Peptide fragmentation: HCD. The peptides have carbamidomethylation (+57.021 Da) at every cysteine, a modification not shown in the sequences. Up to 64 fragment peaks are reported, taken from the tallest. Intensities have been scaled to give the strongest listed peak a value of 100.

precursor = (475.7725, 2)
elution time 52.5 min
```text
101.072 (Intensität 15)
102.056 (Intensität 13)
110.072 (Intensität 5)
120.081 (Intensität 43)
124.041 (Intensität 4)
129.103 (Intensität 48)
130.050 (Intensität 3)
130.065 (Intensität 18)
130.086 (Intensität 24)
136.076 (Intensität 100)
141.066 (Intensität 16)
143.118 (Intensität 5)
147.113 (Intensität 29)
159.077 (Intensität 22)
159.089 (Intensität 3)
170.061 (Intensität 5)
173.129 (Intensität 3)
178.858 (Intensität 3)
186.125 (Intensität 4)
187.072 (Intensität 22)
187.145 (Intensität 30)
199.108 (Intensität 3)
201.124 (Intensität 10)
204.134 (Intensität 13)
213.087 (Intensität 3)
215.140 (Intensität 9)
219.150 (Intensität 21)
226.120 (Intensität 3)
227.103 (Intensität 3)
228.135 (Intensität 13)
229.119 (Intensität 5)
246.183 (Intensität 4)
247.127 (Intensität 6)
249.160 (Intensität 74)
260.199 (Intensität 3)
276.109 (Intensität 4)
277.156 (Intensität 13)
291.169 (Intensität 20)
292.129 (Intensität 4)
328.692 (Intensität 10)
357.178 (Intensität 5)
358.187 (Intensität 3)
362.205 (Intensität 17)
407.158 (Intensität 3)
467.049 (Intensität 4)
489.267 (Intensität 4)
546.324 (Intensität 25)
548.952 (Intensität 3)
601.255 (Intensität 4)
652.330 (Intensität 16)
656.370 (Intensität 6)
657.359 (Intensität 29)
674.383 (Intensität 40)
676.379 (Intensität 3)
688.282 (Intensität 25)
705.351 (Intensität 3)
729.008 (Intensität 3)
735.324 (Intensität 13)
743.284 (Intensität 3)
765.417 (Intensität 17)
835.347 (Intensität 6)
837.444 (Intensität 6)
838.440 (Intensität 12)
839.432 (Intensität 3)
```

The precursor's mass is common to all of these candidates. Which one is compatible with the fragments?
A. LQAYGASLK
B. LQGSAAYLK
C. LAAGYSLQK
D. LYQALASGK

Answer: D
The b and y ions that match come to 3 for A, 3 for B, 3 for C and 8 for D.

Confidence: 99%
Fragment ions: 101.072 immonium Q, 129.103 y1-H2O+, 130.086 y1-NH3+, 136.076 immonium Y, 141.066 int. AS-H2O, 147.113 y1+, 159.077 int. AS, 186.125 y2-H2O+, 204.134 y2+, 249.160 a2+, 277.156 b2+, 291.169 y3+, 292.129 int. YQ, 328.692 y7-H2O++, 362.205 y4+, 546.324 y6+, 656.370 y7-H2O+, 657.359 y7-NH3+, 674.383 y7+, 837.444 y8+